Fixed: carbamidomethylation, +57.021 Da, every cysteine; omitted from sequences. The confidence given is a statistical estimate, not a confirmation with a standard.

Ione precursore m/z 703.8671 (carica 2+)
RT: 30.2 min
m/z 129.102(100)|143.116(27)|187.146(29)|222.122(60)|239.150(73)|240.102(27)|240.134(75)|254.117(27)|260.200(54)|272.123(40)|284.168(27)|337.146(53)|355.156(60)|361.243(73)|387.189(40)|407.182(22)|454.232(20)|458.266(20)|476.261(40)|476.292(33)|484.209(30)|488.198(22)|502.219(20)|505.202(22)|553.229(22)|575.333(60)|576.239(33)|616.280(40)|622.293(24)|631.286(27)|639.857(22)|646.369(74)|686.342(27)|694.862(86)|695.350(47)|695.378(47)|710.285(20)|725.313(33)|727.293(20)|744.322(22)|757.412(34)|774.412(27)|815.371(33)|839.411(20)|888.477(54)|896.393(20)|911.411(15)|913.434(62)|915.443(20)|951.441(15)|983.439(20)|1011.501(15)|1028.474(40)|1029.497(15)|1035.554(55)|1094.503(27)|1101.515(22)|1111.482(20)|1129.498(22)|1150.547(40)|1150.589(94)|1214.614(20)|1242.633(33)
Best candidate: QKDFNQAVDTLK, probability 0.99
PTMs: none; Theoretical neutral mass: 1405.7201 Da; Bond coverage: 7 of 11; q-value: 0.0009; Protein: Intraflagellar transport protein 88 homolog (Ift88, Q61371); Location: 428-439; Species: Mus musculus; Observed mass: 1405.720 Da; Order taken from the database: Q1-K2, N5-Q6, V8-D9, L11-K12
Ions assigned: 260.200 y2+, 361.243 y3+, 575.333 y5+, 646.369 y6+, 888.477 y8+, 1035.554 y9+, 1150.589 y10+, 129.102 y1-H2O+, 458.266 y4-H2O+, 757.412 y7-NH3+, 239.150 b2-H2O+, 240.134 b2-NH3+, 355.156 b3-NH3+, 616.280 b5-NH3+, 744.322 b6-NH3+, 815.371 b7-NH3+, 1028.474 b9-H2O+, 1242.633 b11-H2O+, 622.293 b11-NH3++, 694.862 precursor-H2O++, 695.350 precursor-NH3++, 387.189 internal-AVDT, 505.202 internal-DFNQ

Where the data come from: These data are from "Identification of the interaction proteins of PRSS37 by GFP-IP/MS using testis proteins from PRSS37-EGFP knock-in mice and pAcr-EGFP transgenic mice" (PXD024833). Taxonomy: Mus musculus. Experimental condition: material: testis; genotype: PRSS37-EGFP knock-in heterozygous; extract: anti-GFP immunoprecipitation. The sample was digested using trypsin. Spectrometer: TripleTOF 5600.